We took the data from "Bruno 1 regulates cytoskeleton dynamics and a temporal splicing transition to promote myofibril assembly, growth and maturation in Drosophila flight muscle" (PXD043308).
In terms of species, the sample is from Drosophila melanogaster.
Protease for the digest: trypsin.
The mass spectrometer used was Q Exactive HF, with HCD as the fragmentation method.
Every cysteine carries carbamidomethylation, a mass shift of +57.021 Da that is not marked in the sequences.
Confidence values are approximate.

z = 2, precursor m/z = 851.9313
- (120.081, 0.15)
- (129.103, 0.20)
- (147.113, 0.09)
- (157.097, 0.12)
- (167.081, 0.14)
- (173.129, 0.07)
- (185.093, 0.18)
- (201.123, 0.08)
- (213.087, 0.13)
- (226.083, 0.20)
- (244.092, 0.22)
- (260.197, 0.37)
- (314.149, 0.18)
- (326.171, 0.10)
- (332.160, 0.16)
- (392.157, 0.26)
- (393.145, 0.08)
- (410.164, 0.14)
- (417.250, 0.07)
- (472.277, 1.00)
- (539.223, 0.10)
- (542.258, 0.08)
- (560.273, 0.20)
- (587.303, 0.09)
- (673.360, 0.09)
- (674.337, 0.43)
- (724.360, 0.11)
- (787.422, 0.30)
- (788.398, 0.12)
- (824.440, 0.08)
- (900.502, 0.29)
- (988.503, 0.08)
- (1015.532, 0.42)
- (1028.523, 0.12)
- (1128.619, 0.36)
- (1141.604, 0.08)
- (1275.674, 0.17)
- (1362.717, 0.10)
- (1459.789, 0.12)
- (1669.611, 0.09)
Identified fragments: y1 +K at 147.113; y2 +L at 260.197; y4 +PD at 472.277; y5 +D at 587.303; y6 +S at 674.337; y7 +I at 787.422; y8 +L at 900.502; y9 +D at 1015.532; y10 +L at 1128.619; y11 +F at 1275.674; y12 +S at 1362.717; b2 +EN at 244.092; y1-18 at 129.103; b2-18 at 226.083; b4-18 at 410.164; internal PS-28 at 157.097; internal PS-18 at 167.081; internal IS-28 at 173.129; internal PS at 185.093; internal IS at 201.123; internal DP at 213.087; internal PSF-18 at 314.149; internal PDL at 326.171; internal PSF at 332.160; internal PSFLD at 560.273; internal PSFLDL at 673.360; imm(F) at 120.081
Candidate: ENPSFLDLISDPDLK
Confidence: 99%
Close rivals: none
Modifications: none
Elemental formula: C76H119N17O27
Monoisotopic mass: 1701.8461 Da
Matched intensity: 81%
Measured neutral mass: 1701.848 Da